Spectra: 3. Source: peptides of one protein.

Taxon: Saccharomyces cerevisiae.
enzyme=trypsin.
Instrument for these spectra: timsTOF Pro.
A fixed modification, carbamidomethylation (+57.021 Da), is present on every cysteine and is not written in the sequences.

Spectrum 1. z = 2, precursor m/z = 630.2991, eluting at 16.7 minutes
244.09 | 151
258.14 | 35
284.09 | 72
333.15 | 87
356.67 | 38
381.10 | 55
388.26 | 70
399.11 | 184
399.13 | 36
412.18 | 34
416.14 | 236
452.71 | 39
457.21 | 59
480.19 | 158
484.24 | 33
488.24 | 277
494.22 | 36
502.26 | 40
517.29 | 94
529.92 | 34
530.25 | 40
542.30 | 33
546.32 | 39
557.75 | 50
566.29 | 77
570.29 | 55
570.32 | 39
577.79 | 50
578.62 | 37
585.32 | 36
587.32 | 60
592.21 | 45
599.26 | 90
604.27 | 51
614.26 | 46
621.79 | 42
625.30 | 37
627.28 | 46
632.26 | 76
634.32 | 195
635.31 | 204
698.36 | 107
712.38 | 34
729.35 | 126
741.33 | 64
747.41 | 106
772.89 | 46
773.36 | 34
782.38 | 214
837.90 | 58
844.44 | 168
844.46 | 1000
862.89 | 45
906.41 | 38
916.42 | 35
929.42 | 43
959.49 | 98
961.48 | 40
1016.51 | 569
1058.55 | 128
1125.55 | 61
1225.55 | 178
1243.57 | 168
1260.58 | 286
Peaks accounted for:
388.26: y3 +LQK
634.32: y5 +DM
747.41: y6 +I
844.46: y7 +P
959.49: y8 +D
1016.51: y9 +G
244.09: b2 +DQ
416.14: b4 +GD
258.14: y2-NH3
502.26: y4-NH3
284.09: b3-NH3
399.11: b4-NH3
621.79: p-NH3 2+
457.21: int(PIDM)
Proposed peptide: DQGDPIDMLQK (confident)

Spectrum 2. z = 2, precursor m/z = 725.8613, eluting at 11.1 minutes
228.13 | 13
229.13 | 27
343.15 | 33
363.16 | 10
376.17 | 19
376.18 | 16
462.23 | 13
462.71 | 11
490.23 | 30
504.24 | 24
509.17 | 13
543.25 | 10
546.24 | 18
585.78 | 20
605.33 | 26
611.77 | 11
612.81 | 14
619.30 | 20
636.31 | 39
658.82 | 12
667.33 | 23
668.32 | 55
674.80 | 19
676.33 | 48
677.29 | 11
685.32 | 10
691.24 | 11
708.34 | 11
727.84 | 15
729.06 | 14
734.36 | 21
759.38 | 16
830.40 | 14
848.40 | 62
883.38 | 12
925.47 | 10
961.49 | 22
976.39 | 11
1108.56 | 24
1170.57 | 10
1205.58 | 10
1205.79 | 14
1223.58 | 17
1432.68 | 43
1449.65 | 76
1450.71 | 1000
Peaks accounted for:
605.33: y5
734.36: y6 +E
848.40: y7 +N
961.49: y8 +L
1108.56: y9 +F
1223.58: y10 +D
676.33: y11 2+ +Q
228.13: b2 +VQ
490.23: b4 +DF
830.40: y7-H2O
1205.58: y10-H2O
667.33: y11-H2O 2+
462.23: a4
1450.71: p
Proposed peptide: VQDFLNENDTKK (confident)

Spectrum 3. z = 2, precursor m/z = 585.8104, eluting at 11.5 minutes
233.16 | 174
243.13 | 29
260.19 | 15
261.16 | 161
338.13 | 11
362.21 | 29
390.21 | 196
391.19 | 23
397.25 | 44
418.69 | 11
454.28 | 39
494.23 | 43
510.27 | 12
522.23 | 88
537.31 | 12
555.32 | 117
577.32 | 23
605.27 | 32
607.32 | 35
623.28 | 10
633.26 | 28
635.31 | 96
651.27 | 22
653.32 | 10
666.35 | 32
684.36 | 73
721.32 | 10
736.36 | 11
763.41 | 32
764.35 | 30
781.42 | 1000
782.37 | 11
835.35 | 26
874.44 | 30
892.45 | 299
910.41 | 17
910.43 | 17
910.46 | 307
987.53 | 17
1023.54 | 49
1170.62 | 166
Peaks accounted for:
260.19: y2 +IK
397.25: y3 +H
454.28: y4 +G
555.32: y5 +T
684.36: y6 +E
781.42: y7 +P
910.46: y8 +E
1023.54: y9 +L
261.16: b2 +FL
390.21: b3 +E
537.31: y5-H2O
666.35: y6-H2O
763.41: y7-H2O
892.45: y8-H2O
233.16: a2
362.21: a3
1170.62: p
243.13: int(LE)
522.23: int(PETGH)
635.31: int(PETGHI)
Proposed peptide: FLEPETGHIK (confident)

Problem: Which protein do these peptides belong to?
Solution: ATP-dependent bile acid permease (YBT1, P32386).